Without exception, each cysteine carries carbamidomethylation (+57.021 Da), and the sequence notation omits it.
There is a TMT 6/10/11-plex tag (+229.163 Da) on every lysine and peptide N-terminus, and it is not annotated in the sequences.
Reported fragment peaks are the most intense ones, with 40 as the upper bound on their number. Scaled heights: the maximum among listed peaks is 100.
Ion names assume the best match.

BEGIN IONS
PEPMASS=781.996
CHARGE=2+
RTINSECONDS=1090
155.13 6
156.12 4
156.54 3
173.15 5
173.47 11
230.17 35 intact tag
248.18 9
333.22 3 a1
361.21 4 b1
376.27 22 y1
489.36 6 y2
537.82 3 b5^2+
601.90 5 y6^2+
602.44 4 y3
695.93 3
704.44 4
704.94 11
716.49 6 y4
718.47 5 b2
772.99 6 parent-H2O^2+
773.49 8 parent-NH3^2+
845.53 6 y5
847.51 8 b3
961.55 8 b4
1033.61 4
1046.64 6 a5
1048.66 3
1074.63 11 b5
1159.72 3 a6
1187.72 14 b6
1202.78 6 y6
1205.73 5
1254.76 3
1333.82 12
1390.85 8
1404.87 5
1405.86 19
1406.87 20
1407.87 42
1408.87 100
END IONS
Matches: {"MKENLLK": "99%"}
Modifications: only the fixed ones | Chemical formula: C62[13C]12H130N13[15N]3O17S | Monoisotopic mass: 1561.9834 Da | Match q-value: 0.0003 | Protein match: Serine-type endopeptidase-like protein (CTHT_0008160, G0RZZ4) | Protein positions: 423-429 | Observed mass: 1561.977 Da

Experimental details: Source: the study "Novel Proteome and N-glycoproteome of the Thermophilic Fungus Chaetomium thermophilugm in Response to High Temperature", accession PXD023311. Source species: Thermochaetoides thermophila. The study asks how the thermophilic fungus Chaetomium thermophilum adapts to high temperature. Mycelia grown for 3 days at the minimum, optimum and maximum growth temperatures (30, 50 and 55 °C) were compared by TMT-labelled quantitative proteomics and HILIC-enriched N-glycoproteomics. Sample details: strain: CGMCC 3.17990; material: mycelium; medium: CCM medium; time: 3 days growth; temperature: 30, 50 and 55 °C mixed in one TMT set; fraction: 1. Proteins were cut into peptides with trypsin. Run on Q Exactive Plus, fragmented with HCD.